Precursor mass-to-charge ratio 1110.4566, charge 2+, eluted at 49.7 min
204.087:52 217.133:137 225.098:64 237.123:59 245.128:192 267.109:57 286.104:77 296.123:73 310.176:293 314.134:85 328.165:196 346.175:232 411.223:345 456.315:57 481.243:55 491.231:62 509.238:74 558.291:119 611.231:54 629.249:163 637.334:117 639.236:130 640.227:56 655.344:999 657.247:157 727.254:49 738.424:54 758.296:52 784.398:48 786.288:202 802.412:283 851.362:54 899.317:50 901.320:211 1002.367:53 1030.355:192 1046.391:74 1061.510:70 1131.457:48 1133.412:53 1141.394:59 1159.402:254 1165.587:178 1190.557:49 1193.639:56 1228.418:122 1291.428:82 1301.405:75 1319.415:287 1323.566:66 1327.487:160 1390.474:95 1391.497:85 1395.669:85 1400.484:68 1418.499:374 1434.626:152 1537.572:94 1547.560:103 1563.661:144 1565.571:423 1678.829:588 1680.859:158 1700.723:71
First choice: SSEESHEDEEC(+57.02)VFPFTYK
Certainty: secure, 99%
Not ruled out: n/a
Monoisotopic mass: 2218.9001 Da
Precursor error: -0.7 ppm
Cleavages seen: 11 of 17
Protein match: Binder of sperm 1 (rsvp14, B7VBV2)
Taxon: Ovis aries
Measured neutral mass: 2218.899 Da
Order not shown by the fragments: S1-S5, C11-V12, Y17-K18
Fragment matches:
204.087 52 ?
217.133 137 int(FP-CO)
225.098 64 int(SH)
237.123 59 ?
245.128 192 int(FP)
267.109 57 int(HE)
286.104 77 b3-H2O
296.123 73 ?
310.176 293 y2
314.134 85 ?
328.165 196 int(PFT-H2O)
346.175 232 int(PFT)
411.223 345 y3
456.315 57 ?
481.243 55 ?
491.231 62 ?
509.238 74 int(PFTY)
558.291 119 y4
611.231 54 ?
629.249 163 a6
637.334 117 y5-H2O
639.236 130 b6-H2O
640.227 56 ?
655.344 999 y5
657.247 157 b6
727.254 49 ?
738.424 54 ?
758.296 52 a7
784.398 48 y6-H2O
786.288 202 b7
802.412 283 y6
851.362 54 ?
899.317 50 ?
901.320 211 b8
1002.367 53 a9
1030.355 192 b9
1046.391 74 ?
1061.510 70 y8
1131.457 48 ?
1133.412 53 ?
1141.394 59 b10-H2O
1159.402 254 b10
1165.587 178 ?
1190.557 49 y9
1193.639 56 ?
1228.418 122 ?
1291.428 82 ?
1301.405 75 ?
1319.415 287 ?
1323.566 66 ?
1327.487 160 ?
1390.474 95 ?
1391.497 85 ?
1395.669 85 ?
1400.484 68 b12-H2O
1418.499 374 b12
1434.626 152 y11
1537.572 94 a13
1547.560 103 b13-H2O
1563.661 144 y12
1565.571 423 b13
1678.829 588 ?
1680.859 158 ?
1700.723 71 y13

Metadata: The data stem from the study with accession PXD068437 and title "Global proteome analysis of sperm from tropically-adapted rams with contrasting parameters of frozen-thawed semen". The specimen is from Ovis aries. Label-free shotgun proteomics of sperm from tropically adapted hair rams classified as high or low semen freezability based on the loss of post-thaw motility. Each ram contributed two pooled sperm samples, from odd- and even-numbered collection days, each run in technical duplicate. The aim was to find proteins linked to sperm cryotolerance. Sample conditions: strain: hair sheep. Digested with trypsin. Spectrometer: Q Exactive Plus.